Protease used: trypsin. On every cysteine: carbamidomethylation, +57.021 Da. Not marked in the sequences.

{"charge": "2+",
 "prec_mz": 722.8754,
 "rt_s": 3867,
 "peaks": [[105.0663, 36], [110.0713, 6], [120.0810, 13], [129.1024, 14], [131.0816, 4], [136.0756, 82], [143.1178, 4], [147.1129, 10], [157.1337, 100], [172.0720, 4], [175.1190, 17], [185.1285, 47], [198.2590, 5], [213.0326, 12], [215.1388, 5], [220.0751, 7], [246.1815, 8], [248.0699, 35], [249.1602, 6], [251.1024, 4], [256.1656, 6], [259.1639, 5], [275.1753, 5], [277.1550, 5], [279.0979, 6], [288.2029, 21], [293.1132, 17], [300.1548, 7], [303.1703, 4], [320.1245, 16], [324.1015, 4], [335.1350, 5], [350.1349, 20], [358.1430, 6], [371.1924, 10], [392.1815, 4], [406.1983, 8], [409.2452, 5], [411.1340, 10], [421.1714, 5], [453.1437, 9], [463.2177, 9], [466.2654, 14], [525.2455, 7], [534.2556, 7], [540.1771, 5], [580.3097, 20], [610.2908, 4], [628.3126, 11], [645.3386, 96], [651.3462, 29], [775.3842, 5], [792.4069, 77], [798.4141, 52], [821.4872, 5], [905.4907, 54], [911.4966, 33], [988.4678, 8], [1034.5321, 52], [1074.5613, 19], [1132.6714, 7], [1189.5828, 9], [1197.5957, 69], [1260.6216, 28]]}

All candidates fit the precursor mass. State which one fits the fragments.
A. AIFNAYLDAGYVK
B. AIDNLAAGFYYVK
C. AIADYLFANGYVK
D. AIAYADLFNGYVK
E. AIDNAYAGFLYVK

It is C, AIADYLFANGYVK. The counts of b and y ions that match are 6 for A, 6 for B, 15 for C, 9 for D and 6 for E.

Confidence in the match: high
Peaks accounted for:
147.1129	y1
246.1815	y2
409.2452	y3
466.2654	y4
580.3097	y5
651.3462	y6
798.4141	y7
911.4966	y8
1074.5613	y9
1189.5828	y10
1260.6216	y11
185.1285	b2
256.1656	b3
371.1924	b4
534.2556	b5
129.1024	y1-H2O
157.1337	a2
172.0720	int. NG
249.1602	int. YL-CO
251.1024	int. DY-CO
277.1550	int. YL
279.0979	int. DY
300.1548	int. IAD
335.1350	int. NGY
350.1349	int. ADY
392.1815	int. DYL
463.2177	int. IADY
120.0810	immonium F
136.0756	immonium Y